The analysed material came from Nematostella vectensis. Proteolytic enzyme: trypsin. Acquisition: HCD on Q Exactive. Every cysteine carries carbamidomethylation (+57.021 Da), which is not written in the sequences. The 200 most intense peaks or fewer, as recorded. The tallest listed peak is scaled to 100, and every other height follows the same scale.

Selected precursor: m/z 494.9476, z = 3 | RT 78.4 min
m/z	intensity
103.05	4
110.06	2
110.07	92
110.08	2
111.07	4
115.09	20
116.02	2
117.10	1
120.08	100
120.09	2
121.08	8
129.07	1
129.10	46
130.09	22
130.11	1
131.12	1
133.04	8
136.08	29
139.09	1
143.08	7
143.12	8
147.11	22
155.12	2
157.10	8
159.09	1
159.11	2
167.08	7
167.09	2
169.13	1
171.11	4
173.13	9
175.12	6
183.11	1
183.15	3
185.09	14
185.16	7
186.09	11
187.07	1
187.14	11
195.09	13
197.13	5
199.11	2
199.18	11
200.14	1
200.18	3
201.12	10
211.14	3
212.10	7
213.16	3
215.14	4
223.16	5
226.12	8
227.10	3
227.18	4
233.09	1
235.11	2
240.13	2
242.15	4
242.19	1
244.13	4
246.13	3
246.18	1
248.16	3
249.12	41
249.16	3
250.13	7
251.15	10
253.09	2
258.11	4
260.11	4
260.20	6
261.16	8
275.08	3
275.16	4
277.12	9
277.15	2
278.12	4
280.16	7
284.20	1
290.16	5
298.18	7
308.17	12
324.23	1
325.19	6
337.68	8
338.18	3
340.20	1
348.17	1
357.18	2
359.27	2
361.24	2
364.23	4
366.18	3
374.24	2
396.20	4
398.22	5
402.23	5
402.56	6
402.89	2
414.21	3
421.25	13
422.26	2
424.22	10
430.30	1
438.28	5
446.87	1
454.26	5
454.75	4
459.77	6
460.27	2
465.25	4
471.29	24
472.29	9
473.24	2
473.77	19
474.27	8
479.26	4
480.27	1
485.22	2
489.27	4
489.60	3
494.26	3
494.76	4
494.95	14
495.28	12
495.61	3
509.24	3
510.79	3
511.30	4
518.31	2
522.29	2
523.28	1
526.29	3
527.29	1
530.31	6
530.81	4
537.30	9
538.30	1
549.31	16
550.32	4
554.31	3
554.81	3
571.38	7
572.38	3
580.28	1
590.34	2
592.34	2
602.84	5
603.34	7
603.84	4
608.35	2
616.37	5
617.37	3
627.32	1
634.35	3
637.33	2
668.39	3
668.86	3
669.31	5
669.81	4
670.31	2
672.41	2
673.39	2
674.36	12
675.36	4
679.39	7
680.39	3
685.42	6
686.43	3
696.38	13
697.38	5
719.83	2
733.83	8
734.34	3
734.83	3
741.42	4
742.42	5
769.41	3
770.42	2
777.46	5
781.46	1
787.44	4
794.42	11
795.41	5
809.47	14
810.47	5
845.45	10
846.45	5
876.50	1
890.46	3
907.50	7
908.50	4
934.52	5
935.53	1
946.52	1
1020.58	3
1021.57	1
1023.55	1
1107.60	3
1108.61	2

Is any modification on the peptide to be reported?
No modifications to list.

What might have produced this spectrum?
* HGIIQFLHIYNK (99%)

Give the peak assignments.
F immonium	120.08
H immonium	110.07
y1-18	129.10
Y immonium	136.08
y1-17	130.09
y1	147.11
b8^2	473.77
b5	549.31
precursor^3	494.95
b7	809.47
b2	195.09
b4	421.25
b6	696.38
b3	308.17
y5	674.36
precursor^3+i	495.28
internal II-28	199.18
y3	424.22
internal LH	251.15
y4	537.30
b8^2+i	474.27
y2	261.16
y5^2	337.68
F immonium+i	121.08
internal GI-28	143.12
b10-18^2+i	603.34
b9^2	530.31
internal LH-28	223.16
b7+i	810.47
b10-18^2	602.84
y7	934.52
internal FLH	398.22
b6+i	697.38
b3-18	290.16
internal II	227.18
b8-17^2	465.25
b10-18^2+2i	603.84
H immonium+i	111.07
b5+i	550.32
precursor-17^3	489.27
internal FLHI	511.30
y2-17	244.13
b9^2+i	530.81
internal IQ	242.15
internal LHI	364.23
b5^2	275.16
y5+i	675.36
y6	787.44
internal GI	171.11
precursor-17^3+i	489.60
precursor^3+2i	495.61
a6	668.39
internal II-28+i	200.18
y5^2+i	338.18
b11^2	668.86
y11^2	673.39
b4+i	422.26
a2	167.09
internal GII	284.20
y8-17^2	523.28
y4+i	538.30
y1-18+i	130.11
y7+i	935.53
b8	946.52

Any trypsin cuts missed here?
No, none.

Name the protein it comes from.
Glutamate--cysteine ligase (NEMVEDRAFT_v1g180776, A7RQE0), residues 25 to 36.